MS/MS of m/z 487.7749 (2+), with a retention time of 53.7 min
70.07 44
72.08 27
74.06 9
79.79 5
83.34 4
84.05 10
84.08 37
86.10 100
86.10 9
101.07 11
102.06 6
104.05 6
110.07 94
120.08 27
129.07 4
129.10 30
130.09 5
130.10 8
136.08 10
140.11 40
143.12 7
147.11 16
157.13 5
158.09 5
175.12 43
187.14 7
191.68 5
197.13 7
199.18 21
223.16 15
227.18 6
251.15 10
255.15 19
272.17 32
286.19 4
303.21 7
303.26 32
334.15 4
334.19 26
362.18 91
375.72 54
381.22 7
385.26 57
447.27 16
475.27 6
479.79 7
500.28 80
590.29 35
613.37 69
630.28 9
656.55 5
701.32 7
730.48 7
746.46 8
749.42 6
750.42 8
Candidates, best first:
1. [Gln->pyro-Glu]-QIHIDIPR: very high
Formula: C44H71N13O12
Theoretical neutral mass: 973.5345 Da
Precursor error: +0.8 ppm
Intensity explained: 68%
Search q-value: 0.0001
Stretches of unproven order: Q1-I2
Ion assignments: y1 = 175.12 | y2 = 272.17 | y3 = 385.26 | y4 = 500.28 | y5 = 613.37 | y6 = 750.42 | y6++ = 375.72 | b3 = 362.18 | b4 = 475.27 | b5 = 590.29 | y1-NH3 = 158.09 | y2-NH3 = 255.15 | a1 = 84.05 | a2 = 197.13 | a3 = 334.19 | a4 = 447.27 | int. IH-CO = 223.16 | int. IH = 251.15 | Imm-P = 70.07 | Imm-L/I = 86.10 | Imm-Q = 101.07 | Imm-H = 110.07

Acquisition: Material from Homo sapiens was analysed. Conditions of this sample: strain: U2OS; material: cells (histone gel bands from total extract). The proteins had been digested by trypsin. For these measurements the instrument was Q Exactive HF and fragmentation was done by HCD.